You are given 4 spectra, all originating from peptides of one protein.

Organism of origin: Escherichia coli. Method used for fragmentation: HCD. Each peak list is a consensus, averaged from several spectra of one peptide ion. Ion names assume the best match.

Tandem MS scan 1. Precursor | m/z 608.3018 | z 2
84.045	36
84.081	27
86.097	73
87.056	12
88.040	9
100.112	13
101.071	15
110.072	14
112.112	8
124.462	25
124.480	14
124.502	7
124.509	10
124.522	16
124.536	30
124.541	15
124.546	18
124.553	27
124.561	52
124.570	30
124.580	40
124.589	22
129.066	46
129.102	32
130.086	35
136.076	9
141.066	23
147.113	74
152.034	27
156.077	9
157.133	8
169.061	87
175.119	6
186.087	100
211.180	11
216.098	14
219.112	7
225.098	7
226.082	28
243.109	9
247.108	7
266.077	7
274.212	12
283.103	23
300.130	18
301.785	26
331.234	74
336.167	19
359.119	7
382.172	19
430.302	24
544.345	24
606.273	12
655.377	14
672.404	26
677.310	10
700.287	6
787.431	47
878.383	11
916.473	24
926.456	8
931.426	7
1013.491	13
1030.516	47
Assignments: 147.113 (y1); 274.212 (y2); 331.234 (y3); 430.302 (y4); 544.345 (y5); 672.404 (y6); 787.431 (y7); 916.473 (y8); 1030.516 (y9); 186.087 (b2); 300.130 (b3); 129.102 (y1-H2O); 130.086 (y1-NH3); 655.377 (y6-NH3); 1013.491 (y9-NH3); 169.061 (b2-NH3); 283.103 (b3-NH3); 243.109 (int(QN)); 359.119 (int(NED)); 84.045 (immonium E-H2O); 84.081 (immonium K-NH3); 86.097 (immonium L/I); 87.056 (immonium N); 88.040 (immonium D); 101.071 (immonium Q)
Possible sequences:
  GQNEDQNVGI(me)K	0.99

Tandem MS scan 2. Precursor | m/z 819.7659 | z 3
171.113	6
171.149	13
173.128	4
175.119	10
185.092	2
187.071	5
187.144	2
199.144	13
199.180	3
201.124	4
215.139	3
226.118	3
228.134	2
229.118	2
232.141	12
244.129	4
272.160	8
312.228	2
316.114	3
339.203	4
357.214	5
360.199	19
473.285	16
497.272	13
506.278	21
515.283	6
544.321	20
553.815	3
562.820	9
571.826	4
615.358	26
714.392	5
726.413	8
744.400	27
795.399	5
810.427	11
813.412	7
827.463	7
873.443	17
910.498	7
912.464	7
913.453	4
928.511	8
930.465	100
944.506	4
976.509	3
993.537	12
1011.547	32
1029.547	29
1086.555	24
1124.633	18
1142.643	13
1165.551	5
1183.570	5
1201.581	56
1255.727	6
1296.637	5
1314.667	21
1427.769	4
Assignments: 175.119 (y1); 232.141 (y2); 360.199 (y3); 473.285 (y4); 544.321 (y5); 615.358 (y6); 744.400 (y7); 873.443 (y8); 930.465 (y9); 1086.555 (y11); 1201.581 (y12); 1314.667 (y13); 199.144 (b2); 312.228 (b3); 1183.570 (y12-H2O); 912.464 (b8-NH3); 171.149 (a2); 187.071 (int(GE)); 187.144 (int(TI-CO)); 201.124 (int(ID-CO)); 215.139 (int(TI)); 228.134 (int(IN)); 229.118 (int(ID)); 316.114 (int(GEE)); 913.453 (b8-NH3 isotope)
Possible sequences:
  VVINK(cm)DTTTIIDGVGEEAAIQGR	0.99

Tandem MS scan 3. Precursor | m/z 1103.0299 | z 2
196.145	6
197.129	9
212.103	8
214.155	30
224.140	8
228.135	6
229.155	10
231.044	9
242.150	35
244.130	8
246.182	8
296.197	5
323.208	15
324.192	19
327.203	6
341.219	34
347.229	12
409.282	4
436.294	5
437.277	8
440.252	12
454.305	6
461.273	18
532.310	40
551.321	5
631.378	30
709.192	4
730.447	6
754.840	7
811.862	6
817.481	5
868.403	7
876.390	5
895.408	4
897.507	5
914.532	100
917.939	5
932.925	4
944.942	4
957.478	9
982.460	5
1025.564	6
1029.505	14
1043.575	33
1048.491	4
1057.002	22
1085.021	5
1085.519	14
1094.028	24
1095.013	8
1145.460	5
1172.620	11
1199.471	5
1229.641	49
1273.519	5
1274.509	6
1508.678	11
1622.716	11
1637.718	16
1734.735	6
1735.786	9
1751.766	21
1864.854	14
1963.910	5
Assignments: 246.182 (y2); 347.229 (y3); 461.273 (y4); 532.310 (y5); 631.378 (y6); 730.447 (y7); 817.481 (y8); 914.532 (y9); 1043.575 (y10); 1172.620 (y11); 1229.641 (y12); 1637.718 (y13); 1751.766 (y14); 876.390 (y14²⁺); 1864.854 (y15); 932.925 (y15²⁺); 1963.910 (y16); 982.460 (y16²⁺); 242.150 (b2); 341.219 (b3); 454.305 (b4); 229.155 (y2-NH3); 897.507 (y9-NH3); 1025.564 (y10-H2O); 1734.735 (y14-NH3); 224.140 (b2-H2O); 323.208 (b3-H2O); 324.192 (b3-NH3); 436.294 (b4-H2O); 437.277 (b4-NH3); 551.321 (b5-NH3); 1145.460 (b8-NH3); 1273.519 (b9-H2O); 1274.509 (b9-NH3); 214.155 (a2); 1094.028 (p-H2O²⁺); 228.135 (int(LN)); 327.203 (int(VLN)); 709.192 (int(NC(gsh)GE))
Possible sequences:
  QIVLNC(gsh)GEEPSVVANTVK	0.99

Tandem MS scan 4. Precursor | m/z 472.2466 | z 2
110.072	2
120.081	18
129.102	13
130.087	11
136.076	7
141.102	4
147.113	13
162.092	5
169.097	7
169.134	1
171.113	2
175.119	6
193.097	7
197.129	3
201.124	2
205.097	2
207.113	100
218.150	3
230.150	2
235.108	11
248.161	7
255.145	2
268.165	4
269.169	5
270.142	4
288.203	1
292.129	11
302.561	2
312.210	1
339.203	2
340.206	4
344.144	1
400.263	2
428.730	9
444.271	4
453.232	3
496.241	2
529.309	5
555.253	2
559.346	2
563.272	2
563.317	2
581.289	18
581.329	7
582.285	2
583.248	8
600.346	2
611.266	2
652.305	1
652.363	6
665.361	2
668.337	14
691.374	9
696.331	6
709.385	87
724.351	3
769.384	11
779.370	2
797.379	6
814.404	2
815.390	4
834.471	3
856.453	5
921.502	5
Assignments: 169.097 (y1); 270.142 (y2); 581.329 (y5); 652.363 (y6); 709.385 (y7); 856.453 (y8); 428.730 (y8²⁺); 235.108 (b2); 292.129 (b3); 563.317 (y5-H2O); 691.374 (y7-H2O); 207.113 (a2); 205.097 (int(FG)); 120.081 (immonium F)
Possible sequences:
  SFGAPTITK with a sodium ion in place of a proton (+21.982 Da); the site is not settled	0.99

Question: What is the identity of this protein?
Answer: Chaperonin GroEL (groEL, P0A6F5).

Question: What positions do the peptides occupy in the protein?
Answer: SFGAPTITK (43-51), VVINKDTTTIIDGVGEEAAIQGR (323-345), GQNEDQNVGIK (431-441), QIVLNCGEEPSVVANTVK (453-470).

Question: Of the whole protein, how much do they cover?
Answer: 61 out of 548 residues (11%).